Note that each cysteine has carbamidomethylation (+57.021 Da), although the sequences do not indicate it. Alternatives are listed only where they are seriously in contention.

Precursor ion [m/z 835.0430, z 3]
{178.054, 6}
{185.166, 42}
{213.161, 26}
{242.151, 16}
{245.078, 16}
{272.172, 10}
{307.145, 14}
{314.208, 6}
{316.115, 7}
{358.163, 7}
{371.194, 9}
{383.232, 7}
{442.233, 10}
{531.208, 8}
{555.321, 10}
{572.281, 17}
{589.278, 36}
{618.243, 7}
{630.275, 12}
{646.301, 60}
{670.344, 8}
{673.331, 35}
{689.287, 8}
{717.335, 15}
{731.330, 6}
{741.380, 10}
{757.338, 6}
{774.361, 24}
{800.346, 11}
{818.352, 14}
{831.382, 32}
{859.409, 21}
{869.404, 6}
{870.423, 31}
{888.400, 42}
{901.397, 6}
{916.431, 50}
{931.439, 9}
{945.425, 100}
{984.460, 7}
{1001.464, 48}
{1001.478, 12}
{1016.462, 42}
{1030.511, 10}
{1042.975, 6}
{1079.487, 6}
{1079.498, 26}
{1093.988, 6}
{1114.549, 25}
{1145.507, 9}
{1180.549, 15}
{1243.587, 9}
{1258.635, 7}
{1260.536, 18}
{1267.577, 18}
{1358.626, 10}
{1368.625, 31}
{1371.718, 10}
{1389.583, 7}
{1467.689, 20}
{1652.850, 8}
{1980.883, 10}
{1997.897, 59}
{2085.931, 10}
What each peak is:
| m/z | ion |
|---|---|
| 307.145 | y2+ |
| 589.278 | y6+ |
| 646.301 | y7+ |
| 717.335 | y8+ |
| 774.361 | y9+ |
| 831.382 | y10+ |
| 888.400 | y11+ |
| 945.425 | y12+ |
| 1016.462 | y13+ |
| 1145.507 | y14+ |
| 1260.536 | y15+ |
| 1389.583 | y16+ |
| 242.151 | b2+ |
| 371.194 | b3+ |
| 442.233 | b4+ |
| 555.321 | b5+ |
| 670.344 | b6+ |
| 741.380 | b7+ |
| 870.423 | b8+ |
| 1001.464 | b9+ |
| 1114.549 | b10+ |
| 1243.587 | b11+ |
| 1358.626 | b12+ |
| 757.338 | y9-NH3+ |
| 245.078 | ED internal |
| 316.115 | DAE internal |
| 358.163 | LED internal |
Candidate: LQEALDAEMLEDEAGGGGAGPGGACK
Certainty: confident, 99%
Molecular formula: C101H163N29O41S2 | Theoretical neutral mass: 2502.1003 Da | Error: +2.8 ppm | Matched intensity: 52% | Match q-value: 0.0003 | Organism: Homo sapiens | Precursor neutral mass: 2502.107 Da

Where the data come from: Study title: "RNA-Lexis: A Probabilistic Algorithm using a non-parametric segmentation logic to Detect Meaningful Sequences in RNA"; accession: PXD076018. The sample analysed here came from Homo sapiens. Proteins were subjected to digestion with trypsin. MS/MS acquired on Orbitrap Exploris 480. Peaks come from MaxQuant's processed lists, in which most multiply charged fragments are given as 1+.